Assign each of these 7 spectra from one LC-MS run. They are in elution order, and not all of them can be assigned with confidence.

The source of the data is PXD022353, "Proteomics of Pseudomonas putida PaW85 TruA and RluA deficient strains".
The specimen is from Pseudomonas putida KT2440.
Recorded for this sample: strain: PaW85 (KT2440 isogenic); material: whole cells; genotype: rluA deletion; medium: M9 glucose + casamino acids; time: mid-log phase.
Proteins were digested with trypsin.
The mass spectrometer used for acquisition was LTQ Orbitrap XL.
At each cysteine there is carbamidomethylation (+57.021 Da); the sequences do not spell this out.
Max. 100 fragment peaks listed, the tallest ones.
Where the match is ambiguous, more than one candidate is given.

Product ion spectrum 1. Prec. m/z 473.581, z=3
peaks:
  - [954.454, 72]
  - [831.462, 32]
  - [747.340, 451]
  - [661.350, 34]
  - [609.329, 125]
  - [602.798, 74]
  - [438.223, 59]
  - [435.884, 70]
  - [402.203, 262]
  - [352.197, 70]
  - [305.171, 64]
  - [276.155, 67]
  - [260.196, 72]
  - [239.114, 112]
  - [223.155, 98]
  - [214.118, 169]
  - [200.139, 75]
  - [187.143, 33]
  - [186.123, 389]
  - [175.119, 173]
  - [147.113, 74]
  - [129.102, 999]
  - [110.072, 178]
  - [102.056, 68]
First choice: ITHISEEGGKYGK, probability 0.90
PTMs: none
Peak assignments: [(102.056, "imm(E)"), (110.072, "imm(H)"), (129.102, "y1-H2O+"), (147.113, "y1+"), (186.123, "y2-H2O+"), (187.143, "a2+"), (305.171, "y6++"), (352.197, "b3+"), (402.203, "y11+++"), (435.884, "y12+++"), (602.798, "y11++"), (609.329, "y6+"), (954.454, "y9+")]

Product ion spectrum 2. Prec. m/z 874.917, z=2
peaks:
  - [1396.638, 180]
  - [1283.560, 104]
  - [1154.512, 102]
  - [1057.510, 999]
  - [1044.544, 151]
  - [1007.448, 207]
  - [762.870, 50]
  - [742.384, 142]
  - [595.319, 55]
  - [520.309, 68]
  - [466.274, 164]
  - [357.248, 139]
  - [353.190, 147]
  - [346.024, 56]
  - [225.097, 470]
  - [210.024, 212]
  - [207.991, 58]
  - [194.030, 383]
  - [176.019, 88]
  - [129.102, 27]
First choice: SHKIEFPCDDYPIK, probability 0.99
PTMs: only the fixed ones
Peak assignments: [(129.102, "y1-H2O+"), (225.097, "b2+"), (353.190, "b3+"), (357.248, "y3+"), (466.274, "b4+"), (520.309, "y4+"), (595.319, "b5+"), (742.384, "b6+"), (762.870, "y12++"), (1007.448, "y8+"), (1154.512, "y9+"), (1283.560, "y10+"), (1396.638, "y11+")]

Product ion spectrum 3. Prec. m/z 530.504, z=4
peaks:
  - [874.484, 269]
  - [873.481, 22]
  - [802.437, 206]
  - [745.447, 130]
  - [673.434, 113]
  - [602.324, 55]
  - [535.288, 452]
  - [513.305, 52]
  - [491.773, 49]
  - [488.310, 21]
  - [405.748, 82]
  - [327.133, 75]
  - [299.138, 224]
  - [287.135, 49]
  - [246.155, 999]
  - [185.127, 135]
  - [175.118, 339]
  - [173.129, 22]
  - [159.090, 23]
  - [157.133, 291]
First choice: YYMTYDNVSGDHSGLKLR, probability 0.80 / YYMTYDNVSGDHSGIKLR, probability 0.10
I/L variants: identical fragment masses.
Peak assignments (best match): [(175.118, "y1+"), (299.138, "a2+"), (327.133, "b2+"), (405.748, "y7++"), (491.773, "y9++"), (535.288, "y10++"), (673.434, "y6+")]

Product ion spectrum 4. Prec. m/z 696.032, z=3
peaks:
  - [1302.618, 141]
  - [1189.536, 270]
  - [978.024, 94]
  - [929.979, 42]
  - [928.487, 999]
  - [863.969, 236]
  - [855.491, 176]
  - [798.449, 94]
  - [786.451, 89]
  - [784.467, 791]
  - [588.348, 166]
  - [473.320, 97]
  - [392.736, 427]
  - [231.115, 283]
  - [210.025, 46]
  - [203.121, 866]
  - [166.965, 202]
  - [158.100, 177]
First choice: MVEMLNRGEELPVDLKGR, probability 0.90
PTMs: none
Peak assignments: [(203.121, "a2+"), (231.115, "b2+"), (392.736, "y7++"), (473.320, "y4+"), (588.348, "y5+"), (784.467, "y7+"), (798.449, "y14++"), (863.969, "y15++"), (928.487, "y16++"), (978.024, "y17++"), (1189.536, "b10+"), (1302.618, "b11+")]

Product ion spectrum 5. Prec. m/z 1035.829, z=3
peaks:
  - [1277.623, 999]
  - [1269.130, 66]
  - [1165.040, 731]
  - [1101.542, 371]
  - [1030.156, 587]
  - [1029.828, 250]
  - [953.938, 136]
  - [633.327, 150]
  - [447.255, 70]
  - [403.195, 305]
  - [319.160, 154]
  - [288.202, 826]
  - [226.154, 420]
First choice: TATFMPKPLYGDNGSGMHVHMSIWKDGK, probability 0.30 / TATFMPKPLYGDNGSGMHVHMSLWKDGK, probability 0.30
I/L variants: identical fragment masses.
Peak assignments (best match): [(226.154, "int. PK"), (319.160, "y3+"), (403.195, "b4-H2O+"), (447.255, "y4+"), (633.327, "y5+"), (1029.828, "p-H2O+++"), (1030.156, "p-NH3+++"), (1101.542, "y9+"), (1165.040, "y21++"), (1277.623, "y23++")]

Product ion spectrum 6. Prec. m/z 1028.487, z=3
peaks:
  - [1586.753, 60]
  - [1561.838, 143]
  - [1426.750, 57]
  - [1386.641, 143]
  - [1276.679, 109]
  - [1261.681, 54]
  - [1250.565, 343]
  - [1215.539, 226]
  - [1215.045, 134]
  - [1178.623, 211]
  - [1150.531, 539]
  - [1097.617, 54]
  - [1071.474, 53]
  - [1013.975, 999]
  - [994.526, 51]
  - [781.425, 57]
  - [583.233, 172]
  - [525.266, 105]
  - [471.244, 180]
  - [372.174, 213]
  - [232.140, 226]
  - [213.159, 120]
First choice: VLEELAEGTDPDDISLGLSMEHGAVSADGR, probability 0.90
PTMs: none
Peak assignments: [(213.159, "b2+"), (232.140, "y2+"), (372.174, "int. LEE"), (471.244, "b4+"), (1013.975, "y20++"), (1150.531, "y23++"), (1215.045, "y24++"), (1215.539, "y24++ iso1"), (1250.565, "y25++"), (1386.641, "y14+"), (1586.753, "y16+")]

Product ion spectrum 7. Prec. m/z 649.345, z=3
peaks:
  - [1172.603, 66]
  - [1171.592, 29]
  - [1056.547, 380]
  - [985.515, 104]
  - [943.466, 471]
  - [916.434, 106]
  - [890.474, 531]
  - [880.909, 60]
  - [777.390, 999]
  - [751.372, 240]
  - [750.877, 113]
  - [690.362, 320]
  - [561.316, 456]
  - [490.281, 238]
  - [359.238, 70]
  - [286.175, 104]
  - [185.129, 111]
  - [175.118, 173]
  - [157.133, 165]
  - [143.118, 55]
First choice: KVLDVGCGGGILSEAMALR, probability 0.90
PTMs: only the fixed ones
Peak assignments: [(157.133, "int. AL-CO"), (175.118, "y1+"), (185.129, "int. AL"), (359.238, "y3+"), (490.281, "y4+"), (561.316, "y5+"), (690.362, "y6+"), (777.390, "y7+"), (890.474, "y8+"), (943.466, "b10+"), (1056.547, "b11+")]